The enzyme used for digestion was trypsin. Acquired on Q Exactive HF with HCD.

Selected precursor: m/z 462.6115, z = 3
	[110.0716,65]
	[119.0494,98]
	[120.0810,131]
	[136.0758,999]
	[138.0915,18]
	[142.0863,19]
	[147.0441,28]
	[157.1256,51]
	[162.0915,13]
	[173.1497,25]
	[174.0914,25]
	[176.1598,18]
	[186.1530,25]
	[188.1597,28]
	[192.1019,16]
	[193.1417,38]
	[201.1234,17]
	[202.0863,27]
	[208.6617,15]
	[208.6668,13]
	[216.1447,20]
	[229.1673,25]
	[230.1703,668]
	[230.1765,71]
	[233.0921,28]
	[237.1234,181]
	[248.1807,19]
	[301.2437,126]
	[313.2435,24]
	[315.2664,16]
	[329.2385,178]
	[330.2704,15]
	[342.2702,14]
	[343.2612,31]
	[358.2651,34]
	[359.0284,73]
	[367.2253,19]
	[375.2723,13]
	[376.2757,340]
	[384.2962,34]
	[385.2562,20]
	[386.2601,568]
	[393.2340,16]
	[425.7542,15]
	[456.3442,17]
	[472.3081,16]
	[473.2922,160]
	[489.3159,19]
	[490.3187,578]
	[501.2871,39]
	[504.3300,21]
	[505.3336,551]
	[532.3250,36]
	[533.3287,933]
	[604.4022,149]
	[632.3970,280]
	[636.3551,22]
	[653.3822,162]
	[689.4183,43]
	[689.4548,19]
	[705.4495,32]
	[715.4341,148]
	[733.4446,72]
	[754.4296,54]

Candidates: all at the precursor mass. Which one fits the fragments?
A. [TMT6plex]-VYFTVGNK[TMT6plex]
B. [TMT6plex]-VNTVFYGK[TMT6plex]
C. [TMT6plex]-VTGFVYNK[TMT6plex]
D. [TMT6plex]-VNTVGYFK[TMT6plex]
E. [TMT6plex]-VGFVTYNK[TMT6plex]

The answer is [TMT6plex]-VGFVTYNK[TMT6plex], option E. Matched b and y ions: 3 for A, 2 for B, 5 for C, 2 for D and 9 for E.

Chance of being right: 0.99
Peak identities: 136.08 is immonium Y, 533.33 is b3, 230.17 is whole tag, 490.32 is y2, 386.26 is b2, 505.33 is a3, 376.28 is y1, 632.40 is b4, 329.24 is b1, 653.38 is y3, 473.29 is y2-17, 604.40 is a4, 715.43 is b5-18, 120.08 is immonium F, 301.24 is a1, 733.44 is b5, 754.43 is y4, 358.27 is a2, 705.45 is a5, 636.36 is y3-17, 201.12 is VT internal, 472.31 is y2-18